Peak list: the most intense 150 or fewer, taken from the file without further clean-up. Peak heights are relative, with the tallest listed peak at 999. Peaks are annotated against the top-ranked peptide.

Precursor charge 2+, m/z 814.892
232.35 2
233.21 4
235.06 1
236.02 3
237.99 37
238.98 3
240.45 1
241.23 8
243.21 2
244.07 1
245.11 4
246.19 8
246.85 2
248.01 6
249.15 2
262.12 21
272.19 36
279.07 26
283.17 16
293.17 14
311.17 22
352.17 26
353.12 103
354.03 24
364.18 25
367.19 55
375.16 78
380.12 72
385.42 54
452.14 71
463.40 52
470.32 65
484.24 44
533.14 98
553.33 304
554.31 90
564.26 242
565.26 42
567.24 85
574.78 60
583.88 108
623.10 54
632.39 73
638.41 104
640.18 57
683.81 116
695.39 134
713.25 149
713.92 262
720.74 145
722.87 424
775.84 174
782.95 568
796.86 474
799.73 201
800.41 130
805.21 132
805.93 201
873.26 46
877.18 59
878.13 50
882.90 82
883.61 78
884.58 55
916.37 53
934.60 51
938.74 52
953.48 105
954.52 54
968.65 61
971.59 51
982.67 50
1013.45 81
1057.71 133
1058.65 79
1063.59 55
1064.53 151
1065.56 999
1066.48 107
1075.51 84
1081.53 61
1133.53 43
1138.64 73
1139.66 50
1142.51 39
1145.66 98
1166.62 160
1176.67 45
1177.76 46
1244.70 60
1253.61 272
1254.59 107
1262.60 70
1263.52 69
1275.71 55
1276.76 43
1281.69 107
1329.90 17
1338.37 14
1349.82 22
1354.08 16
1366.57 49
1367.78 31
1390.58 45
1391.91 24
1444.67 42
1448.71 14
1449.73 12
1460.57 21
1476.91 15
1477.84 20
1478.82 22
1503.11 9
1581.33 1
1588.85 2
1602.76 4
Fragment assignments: y3 +SEK(+4.03) 367.19, y5 +AE 567.24, y6 +Q 695.39, y8 +C(+57.02)I 968.65, y9 +P 1065.56, y10 +T 1166.62, y10++ 583.88, y11 +D 1281.69, y12 +Y 1444.67, y12++ 722.87, b4 463.40, b5 +T 564.26, b8 +PC(+57.02)I 934.60, b10 +QA 1133.53, b11 +E 1262.60, b13 +SE 1478.82, y2-H2O 262.12, y12-H2O++ 713.92, b8-H2O 916.37, b11-H2O 1244.70, b13-H2O 1460.57, precursor-H2O++ 805.93, b5 M+1 565.26, y9 M+1 1066.48
Best hit: AIYDTPC(+57.02)IQAESEK(+4.03)
Probability: 0.99
Could also be: nothing close
Modifications: carbamidomethylation on C7 and a SILAC label on K14
Elemental formula: C69H105[2H]4N17O26S
Calculated mass: 1627.7701 Da
Cleavages seen: 10 of 13
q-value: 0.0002
Neutral mass: 1627.769 Da
Residues whose order the peaks leave open: A1-I2, C7-I8, S12-E13

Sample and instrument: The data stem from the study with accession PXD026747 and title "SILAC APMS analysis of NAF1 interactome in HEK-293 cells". The sample derives from Homo sapiens. Affinity purification of GFP-tagged H/ACA RNP proteins (NAF1, NHP2, GAR1) from inducible HEK293 cells with SILAC labelling against control cells without the tagged protein. The aim is to map the interactome and the assembly intermediates of box H/ACA RNPs. Sample details: strain: Flp-In T-REx 293; material: cells; time: 3 h induction. Digestion enzyme: trypsin. Data were collected on LTQ Orbitrap Elite. Fragment m/z values are accurate only to about 0.5.